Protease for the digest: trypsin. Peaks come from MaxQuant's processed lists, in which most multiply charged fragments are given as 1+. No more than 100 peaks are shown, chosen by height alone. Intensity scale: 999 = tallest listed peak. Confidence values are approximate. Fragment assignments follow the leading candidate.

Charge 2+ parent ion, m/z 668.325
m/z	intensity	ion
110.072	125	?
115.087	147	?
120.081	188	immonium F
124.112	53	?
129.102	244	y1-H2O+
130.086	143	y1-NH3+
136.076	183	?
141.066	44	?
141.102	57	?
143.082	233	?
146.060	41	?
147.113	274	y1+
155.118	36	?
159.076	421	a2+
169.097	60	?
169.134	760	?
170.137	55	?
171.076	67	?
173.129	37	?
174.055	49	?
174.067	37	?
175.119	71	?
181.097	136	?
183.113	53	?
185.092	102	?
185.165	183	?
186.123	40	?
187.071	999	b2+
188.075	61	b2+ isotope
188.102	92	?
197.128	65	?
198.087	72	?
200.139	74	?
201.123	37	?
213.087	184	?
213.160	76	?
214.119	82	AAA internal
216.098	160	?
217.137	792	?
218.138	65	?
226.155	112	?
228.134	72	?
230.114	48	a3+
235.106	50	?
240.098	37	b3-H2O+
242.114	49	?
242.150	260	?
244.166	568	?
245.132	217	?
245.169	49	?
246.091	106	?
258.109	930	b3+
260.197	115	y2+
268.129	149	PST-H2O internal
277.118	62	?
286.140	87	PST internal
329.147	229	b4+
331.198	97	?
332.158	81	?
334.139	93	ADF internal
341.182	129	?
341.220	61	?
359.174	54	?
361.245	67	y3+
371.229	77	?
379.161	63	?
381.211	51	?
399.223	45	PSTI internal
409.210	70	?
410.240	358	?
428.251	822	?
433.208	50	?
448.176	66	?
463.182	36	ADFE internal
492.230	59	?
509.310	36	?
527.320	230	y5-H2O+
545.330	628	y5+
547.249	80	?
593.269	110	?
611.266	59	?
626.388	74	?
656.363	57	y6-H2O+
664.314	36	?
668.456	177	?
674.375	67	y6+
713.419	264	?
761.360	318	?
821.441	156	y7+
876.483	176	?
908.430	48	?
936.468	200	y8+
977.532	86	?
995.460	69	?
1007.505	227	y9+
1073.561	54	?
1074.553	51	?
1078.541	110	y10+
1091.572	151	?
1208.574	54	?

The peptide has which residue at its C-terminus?
Lysine [K].

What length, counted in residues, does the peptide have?
It contains 13 residues.

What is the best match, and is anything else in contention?
- DAAAADFEPSTIK (0.99)